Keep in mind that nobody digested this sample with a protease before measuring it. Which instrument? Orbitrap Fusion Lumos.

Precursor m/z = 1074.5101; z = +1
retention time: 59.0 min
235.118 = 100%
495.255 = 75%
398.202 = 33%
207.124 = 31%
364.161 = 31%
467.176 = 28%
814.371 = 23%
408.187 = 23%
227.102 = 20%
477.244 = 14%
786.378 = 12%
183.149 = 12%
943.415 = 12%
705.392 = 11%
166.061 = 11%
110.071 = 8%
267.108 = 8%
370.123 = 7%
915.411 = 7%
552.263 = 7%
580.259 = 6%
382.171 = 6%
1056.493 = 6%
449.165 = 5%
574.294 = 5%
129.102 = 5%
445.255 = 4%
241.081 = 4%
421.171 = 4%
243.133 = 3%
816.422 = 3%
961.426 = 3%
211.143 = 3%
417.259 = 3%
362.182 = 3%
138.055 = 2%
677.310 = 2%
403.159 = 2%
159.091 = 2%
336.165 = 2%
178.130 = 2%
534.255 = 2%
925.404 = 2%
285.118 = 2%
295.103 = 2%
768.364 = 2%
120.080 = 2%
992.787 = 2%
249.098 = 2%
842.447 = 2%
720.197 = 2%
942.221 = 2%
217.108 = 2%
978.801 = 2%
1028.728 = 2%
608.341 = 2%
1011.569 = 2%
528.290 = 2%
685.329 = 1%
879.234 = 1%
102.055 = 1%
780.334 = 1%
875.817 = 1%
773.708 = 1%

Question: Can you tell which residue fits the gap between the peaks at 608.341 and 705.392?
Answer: Between the peaks lies a gap of 97.051, matching proline (P), for which the residue mass is 97.053.

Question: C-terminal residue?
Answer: Residue: leucine or isoleucine (L/I).

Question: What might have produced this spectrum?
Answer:
  [Gln->pyro-Glu]-QEEPLPHEL (99%)

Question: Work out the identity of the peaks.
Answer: 102.055 = immonium E; 110.071 = immonium H; 183.149 = internal-PL-CO; 207.124 = internal-PH-CO; 211.143 = internal-PL; 227.102 = internal-EP; 235.118 = internal-PH; 241.081 = b2; 243.133 = y2-H2O; 249.098 = internal-HE-H2O; 267.108 = internal-HE; 364.161 = internal-PHE; 370.123 = b3; 398.202 = y3; 445.255 = internal-PLPH; 449.165 = b4-H2O; 467.176 = b4; 477.244 = y4-H2O; 495.255 = y4; 552.263 = a5; 574.294 = internal-PLPHE; 580.259 = b5; 608.341 = y5; 677.310 = b6; 705.392 = y6; 786.378 = a7; 814.371 = b7; 816.422 = y7-H2O; 925.404 = b8-H2O; 943.415 = b8; 1056.493 = prec-H2O

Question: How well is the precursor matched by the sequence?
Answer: m/z calculated: 1074.5102. Resulting error: -0.1 ppm.

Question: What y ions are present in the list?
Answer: y3, y4, y5 and y6.